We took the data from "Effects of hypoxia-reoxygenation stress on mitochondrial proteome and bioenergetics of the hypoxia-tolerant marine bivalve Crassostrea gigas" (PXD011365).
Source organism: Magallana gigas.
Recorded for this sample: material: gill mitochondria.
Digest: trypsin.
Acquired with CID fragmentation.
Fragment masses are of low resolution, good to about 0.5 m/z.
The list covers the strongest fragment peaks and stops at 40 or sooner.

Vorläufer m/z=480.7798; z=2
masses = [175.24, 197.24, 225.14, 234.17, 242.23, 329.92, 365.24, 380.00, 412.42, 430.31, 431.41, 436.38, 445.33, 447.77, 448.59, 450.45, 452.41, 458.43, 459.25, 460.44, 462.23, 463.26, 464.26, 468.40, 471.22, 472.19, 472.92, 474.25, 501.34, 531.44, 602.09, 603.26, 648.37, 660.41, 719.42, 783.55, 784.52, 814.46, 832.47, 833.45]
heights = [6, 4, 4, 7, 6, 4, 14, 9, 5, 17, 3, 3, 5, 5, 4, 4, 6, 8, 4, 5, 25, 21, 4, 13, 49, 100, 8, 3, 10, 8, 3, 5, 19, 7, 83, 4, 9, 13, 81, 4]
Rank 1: KLAFAPGEK
Confidence: secure
Not ruled out: none in contention
Modifications: none; Molecular formula: C45H73N11O12; Intensity explained: 60%; Measured neutral mass: 959.545 Da
Ion assignments: b2-17 = 225.14, b2 = 242.23, y4 = 430.31, y4 isotope = 431.41, b4 = 460.44, parent-18^2+ = 472.19, y5 = 501.34, b5 = 531.44, y6 = 648.37, y7 = 719.42, b8 = 814.46, y8 = 832.47, y8 isotope = 833.45